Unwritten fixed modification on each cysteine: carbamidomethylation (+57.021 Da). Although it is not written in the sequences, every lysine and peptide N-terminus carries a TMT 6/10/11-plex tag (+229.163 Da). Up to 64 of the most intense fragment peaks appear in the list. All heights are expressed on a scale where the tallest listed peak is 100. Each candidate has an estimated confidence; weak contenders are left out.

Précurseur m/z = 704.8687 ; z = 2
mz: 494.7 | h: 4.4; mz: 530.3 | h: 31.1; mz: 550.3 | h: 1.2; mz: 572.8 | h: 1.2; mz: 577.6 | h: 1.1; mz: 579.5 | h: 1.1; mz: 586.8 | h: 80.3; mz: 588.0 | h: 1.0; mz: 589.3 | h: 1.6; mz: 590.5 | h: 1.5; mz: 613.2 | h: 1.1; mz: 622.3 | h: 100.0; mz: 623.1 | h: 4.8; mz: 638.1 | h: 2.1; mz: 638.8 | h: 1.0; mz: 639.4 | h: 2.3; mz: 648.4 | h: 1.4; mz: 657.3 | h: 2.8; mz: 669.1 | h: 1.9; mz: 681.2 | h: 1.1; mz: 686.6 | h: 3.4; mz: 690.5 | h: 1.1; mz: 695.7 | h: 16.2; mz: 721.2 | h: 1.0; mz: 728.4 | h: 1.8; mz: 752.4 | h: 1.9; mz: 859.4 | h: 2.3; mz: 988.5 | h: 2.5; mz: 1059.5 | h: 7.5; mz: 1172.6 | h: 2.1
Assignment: DAAGIAMEAIAF [good]
Mods: only the fixed ones | Molecular formula: C60[13C]4H102N13[15N]O19S | Calculated monoisotopic mass: 1407.7271 Da | Precursor mass error: -3.0 ppm | Bond coverage: 6 of 11 | Taxon: Rattus norvegicus | Peptide ends: one end was not made by the enzyme
Interpreted peaks:
mz: 494.7 | h: 4.4 | annotation: unknown; mz: 530.3 | h: 31.1 | annotation: unknown; mz: 550.3 | h: 1.2 | annotation: y_5; mz: 572.8 | h: 1.2 | annotation: unknown; mz: 577.6 | h: 1.1 | annotation: unknown; mz: 579.5 | h: 1.1 | annotation: unknown; mz: 586.8 | h: 80.3 | annotation: unknown; mz: 588.0 | h: 1.0 | annotation: unknown; mz: 589.3 | h: 1.6 | annotation: unknown; mz: 590.5 | h: 1.5 | annotation: unknown; mz: 613.2 | h: 1.1 | annotation: unknown; mz: 622.3 | h: 100.0 | annotation: unknown; mz: 623.1 | h: 4.8 | annotation: unknown; mz: 638.1 | h: 2.1 | annotation: unknown; mz: 638.8 | h: 1.0 | annotation: unknown; mz: 639.4 | h: 2.3 | annotation: b_5-18; mz: 648.4 | h: 1.4 | annotation: unknown; mz: 657.3 | h: 2.8 | annotation: b_5; mz: 669.1 | h: 1.9 | annotation: unknown; mz: 681.2 | h: 1.1 | annotation: unknown; mz: 686.6 | h: 3.4 | annotation: unknown; mz: 690.5 | h: 1.1 | annotation: unknown; mz: 695.7 | h: 16.2 | annotation: precursor-18(2+); mz: 721.2 | h: 1.0 | annotation: unknown; mz: 728.4 | h: 1.8 | annotation: b_6; mz: 752.4 | h: 1.9 | annotation: unknown; mz: 859.4 | h: 2.3 | annotation: b_7; mz: 988.5 | h: 2.5 | annotation: b_8; mz: 1059.5 | h: 7.5 | annotation: b_9; mz: 1172.6 | h: 2.1 | annotation: b_10

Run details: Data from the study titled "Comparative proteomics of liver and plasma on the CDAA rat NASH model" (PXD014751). Species sampled: Rattus norvegicus. The sample was digested using trypsin. The peptide ions were fragmented by CID; the mass spectrometer was Orbitrap Fusion Lumos. Expect fragment mass errors of up to 0.5 m/z.